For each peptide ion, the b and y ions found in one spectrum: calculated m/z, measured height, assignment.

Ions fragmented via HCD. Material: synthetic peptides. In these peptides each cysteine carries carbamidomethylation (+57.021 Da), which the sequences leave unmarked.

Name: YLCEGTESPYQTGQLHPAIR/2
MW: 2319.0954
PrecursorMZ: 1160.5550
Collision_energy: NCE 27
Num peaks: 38
175.1190 19 y1+
277.1547 4 b2+
288.2030 4 y2+
359.2401 2 y3+
437.1853 10 b3+
456.2929 100 y4+
566.2279 4 b4+
593.3518 33 y5+
623.2494 2 b5+
690.8727 4 y12++
706.4359 10 y6+
724.2971 5 b6+
734.3888 4 y13++
798.9101 1 y14++
834.4944 4 y7+
849.4339 1 y15++
853.3397 8 b7+
877.9446 12 y16++
891.5159 15 y8+
940.3717 8 b8+
942.4659 5 y17++
992.5636 19 y9+
1022.4813 25 y18++
1079.0233 3 y19++
1120.6222 12 y10+
1200.4878 2 b10+
1283.6855 3 y11+
1328.5464 3 b11+
1380.7383 45 y12+
1429.5940 3 b12+
1467.7703 26 y13+
1596.8129 7 y14+
1614.6741 2 b14+
1697.8606 2 y15+
1727.7582 3 b15+
1754.8821 6 y16+
1864.8170 21 b16+
1883.9246 2 y17+

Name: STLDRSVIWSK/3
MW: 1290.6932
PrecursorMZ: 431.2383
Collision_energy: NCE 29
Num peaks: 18
147.1128 19 y1+
189.0870 15 b2+
234.1448 24 y2+
267.1577 1 y4++
420.2242 17 y3+
438.2585 9 y7++
495.7720 26 y8++
533.3082 9 y4+
552.3140 100 y9++
573.2991 2 b5+
573.3011 2 b10++
602.8379 25 y10++
632.3766 4 y5+
660.3311 3 b6+
719.4086 2 y6+
759.3995 3 b7+
872.4836 2 b8+
1058.5629 2 b9+

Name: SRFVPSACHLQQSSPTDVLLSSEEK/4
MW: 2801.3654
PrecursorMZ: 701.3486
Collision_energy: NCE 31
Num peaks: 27
147.1128 11 y1+
276.1554 12 y2+
346.6767 4 y6++
403.2187 5 y7++
490.2773 14 b4+
492.2300 21 y4+
521.7480 10 b9++
578.2900 8 b10++
579.2620 65 y5+
609.3167 13 y11++
642.3193 35 b11++
674.3621 18 b6+
692.3461 100 y6+
706.3486 30 b12++
749.8646 19 b13++
793.3806 61 b14++
800.0655 18 b22+++
805.4302 90 y7+
892.4308 13 b16++
904.4986 10 y8+
949.9443 90 b17++
999.4785 37 b18++
1019.5255 10 y9+
1056.0205 8 b19++
1120.5732 6 y10+
1155.5728 5 b10+
1217.6260 9 y11+

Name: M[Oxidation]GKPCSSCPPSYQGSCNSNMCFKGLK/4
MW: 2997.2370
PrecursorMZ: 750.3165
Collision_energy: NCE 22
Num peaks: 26
317.2183 1 y3+
333.1591 1 b3+
382.6569 2 b7++
462.6722 17 b8++
511.1986 4 b9++
544.2427 1 y14+++
559.7250 1 b10++
598.5971 1 y15+++
603.2410 8 b11++
677.2745 1 b6+
684.7727 2 b12++
692.3096 100 y18+++
723.3203 1 y12++
745.6532 4 y19+++
748.8020 1 b13++
751.8311 8 y13++
764.3066 6 b7+
815.8604 5 y14++
889.3690 1 y23+++
897.3920 7 y15++
924.3372 32 b8+
940.9080 6 y16++
951.0745 2 y25+++
989.4344 30 y17++
1037.9608 45 y18++
1117.9761 3 y19++

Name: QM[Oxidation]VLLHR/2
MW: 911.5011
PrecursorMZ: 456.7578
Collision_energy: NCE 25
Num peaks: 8
175.1190 40 y1+
276.1013 33 b2+
312.1779 66 y2+
392.7285 8 y6++
425.2619 100 y3+
538.3460 73 y4+
637.4144 79 y5+
784.4498 7 y6+

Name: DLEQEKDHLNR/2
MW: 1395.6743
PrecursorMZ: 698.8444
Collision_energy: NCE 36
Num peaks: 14
175.1190 38 y1+
229.1183 40 b2+
289.1619 22 y2+
402.2459 18 y3+
456.2383 5 y7++
539.3049 100 y4+
584.7889 19 y9++
641.3309 8 y10++
654.3318 45 y5+
782.4268 45 y6+
858.3840 7 b7+
911.4694 42 y7+
1039.5280 28 y8+
1168.5706 22 y9+

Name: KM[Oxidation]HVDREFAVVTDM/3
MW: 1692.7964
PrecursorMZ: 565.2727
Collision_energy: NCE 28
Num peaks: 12
150.0583 47 y1+
265.0853 36 y2+
276.1376 3 b2+
366.1329 9 y3+
512.2650 3 b4+
530.2557 8 b8++
615.3084 100 b10++
635.3069 3 y6+
664.8427 59 b11++
715.3665 29 b12++
772.8799 40 b13++
1130.5411 3 b9+

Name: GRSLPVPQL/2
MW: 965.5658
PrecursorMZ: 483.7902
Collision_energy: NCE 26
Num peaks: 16
132.1019 2 y1+
214.1299 1 b2+
256.1530 3 b5++
260.1605 3 y2+
301.1619 1 b3+
305.6872 1 b6++
354.2136 7 b7++
357.2133 45 y3+
414.2459 3 b4+
418.2429 4 b8++
456.2816 1 y4+
511.2987 1 b5+
553.3344 1 y5+
610.3671 100 b6+
707.4199 1 b7+
835.4785 7 b8+

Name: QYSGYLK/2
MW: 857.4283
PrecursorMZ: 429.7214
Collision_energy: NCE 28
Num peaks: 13
147.1128 46 y1+
260.1969 33 y2+
284.1605 11 y5++
292.1292 3 b2+
365.6921 3 y6++
379.1612 1 b3+
423.2602 14 y3+
436.1827 1 b4+
480.2816 42 y4+
567.3137 100 y5+
599.2460 1 b5+
712.3301 2 b6+
730.3770 10 y6+

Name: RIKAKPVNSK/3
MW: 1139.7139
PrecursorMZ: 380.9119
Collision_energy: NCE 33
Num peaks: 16
147.1128 51 y1+
234.1448 31 y2+
235.1659 6 b4++
270.1924 12 b2+
272.6581 42 y5++
299.2134 50 b5++
347.7398 6 b6++
348.1878 59 y3+
397.2740 5 b7++
398.2874 31 b3+
447.2562 37 y4+
454.2954 7 b8++
469.3245 37 b4+
544.3090 100 y5+
597.4195 57 b5+
672.4039 5 y6+

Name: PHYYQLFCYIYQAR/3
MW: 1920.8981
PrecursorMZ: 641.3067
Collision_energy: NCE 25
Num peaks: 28
175.1190 2 y1+
235.1190 6 b2+
246.1561 8 y2+
269.1426 5 y4++
325.6847 5 y5++
345.1557 9 b5++
374.2146 17 y3+
398.1823 2 b3+
401.6978 15 b6++
407.2163 6 y6++
475.2320 10 b7++
487.2317 15 y7++
537.2780 100 y4+
555.2473 15 b8++
560.7659 6 y8++
561.2456 2 b4+
636.7789 9 b9++
650.3621 63 y5+
689.3042 36 b5+
693.3210 3 b10++
802.3882 67 b6+
813.4254 70 y6+
949.4567 36 b7+
973.4560 74 y7+
1109.4873 20 b8+
1120.5244 16 y8+
1272.5507 16 b9+
1385.6348 5 b10+

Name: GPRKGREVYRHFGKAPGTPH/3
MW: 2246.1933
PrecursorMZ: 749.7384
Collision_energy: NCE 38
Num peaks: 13
155.0815 6 b2+
156.0768 91 y1+
253.1295 100 y2+
311.1826 8 b3+
439.2776 3 b4+
508.2514 8 y5+
600.3414 5 b10++
770.9158 10 b13++
834.9633 9 b14++
870.4819 9 b15++
947.5190 11 b17++
969.0163 6 y17++
1047.0668 5 y18++

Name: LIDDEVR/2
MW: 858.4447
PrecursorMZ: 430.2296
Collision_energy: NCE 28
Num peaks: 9
175.1190 3 y1+
227.1754 9 b2+
274.1874 8 y2+
342.2024 1 b3+
373.6876 1 y6++
403.2299 7 y3+
518.2569 11 y4+
633.2839 100 y5+
746.3679 23 y6+

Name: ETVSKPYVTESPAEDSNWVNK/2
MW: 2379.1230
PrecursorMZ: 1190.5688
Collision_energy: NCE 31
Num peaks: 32
147.1128 7 y1+
231.0975 25 b2+
261.1557 63 y2+
330.1660 28 b3+
360.2242 19 y3+
417.1980 38 b4+
545.2930 12 b5+
546.3035 23 y4+
642.3457 10 b6+
660.3464 12 y5+
747.3784 39 y6+
805.4091 16 b7+
862.4053 20 y7+
904.4775 20 b8+
917.9207 3 b17++
918.4260 15 y16++
982.4734 13 y17++
991.4479 13 y8+
1005.5251 6 b9+
1010.9604 7 b18++
1025.9895 14 y18++
1062.4851 4 y9+
1134.5677 12 b10+
1159.5378 72 y10+
1221.5997 13 b11+
1246.5698 40 y11+
1375.6124 22 y12+
1476.6602 54 y13+
1575.7285 17 y14+
1633.7592 7 b15+
1738.7919 6 y15+
1835.8446 100 y16+